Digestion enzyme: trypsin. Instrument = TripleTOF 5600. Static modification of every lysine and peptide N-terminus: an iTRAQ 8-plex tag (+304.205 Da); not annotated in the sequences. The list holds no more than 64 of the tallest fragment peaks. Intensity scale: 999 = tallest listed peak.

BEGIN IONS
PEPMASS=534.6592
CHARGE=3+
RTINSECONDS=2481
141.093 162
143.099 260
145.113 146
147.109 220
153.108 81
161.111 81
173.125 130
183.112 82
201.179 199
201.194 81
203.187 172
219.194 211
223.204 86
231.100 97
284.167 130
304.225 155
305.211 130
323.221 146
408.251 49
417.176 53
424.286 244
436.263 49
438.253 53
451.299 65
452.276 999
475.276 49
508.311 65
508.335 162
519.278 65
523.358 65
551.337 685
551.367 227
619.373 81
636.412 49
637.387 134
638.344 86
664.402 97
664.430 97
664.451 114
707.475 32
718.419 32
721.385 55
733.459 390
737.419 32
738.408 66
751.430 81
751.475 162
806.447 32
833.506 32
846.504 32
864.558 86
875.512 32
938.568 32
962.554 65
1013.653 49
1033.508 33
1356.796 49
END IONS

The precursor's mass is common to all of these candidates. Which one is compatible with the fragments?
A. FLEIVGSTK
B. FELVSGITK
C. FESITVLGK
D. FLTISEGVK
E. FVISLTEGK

E fits best. Totals of matched b and y ions: 1 for A, 1 for B, 2 for C, 1 for D and 9 for E.

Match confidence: very strong
Peak assignments: {"y1": 451.299, "y2": 508.335, "y3": 637.387, "y4": 738.408, "y6": 938.568, "b1": 452.276, "b2": 551.337, "b3": 664.430, "b4": 751.475, "b5": 864.558, "y3-18": 619.373, "y4-17": 721.385, "y5-18": 833.506, "b4-18": 733.459, "b5-18": 846.504, "a1": 424.286, "a2": 523.358, "a3": 636.412, "int. TE": 231.100, "whole tag": 305.211}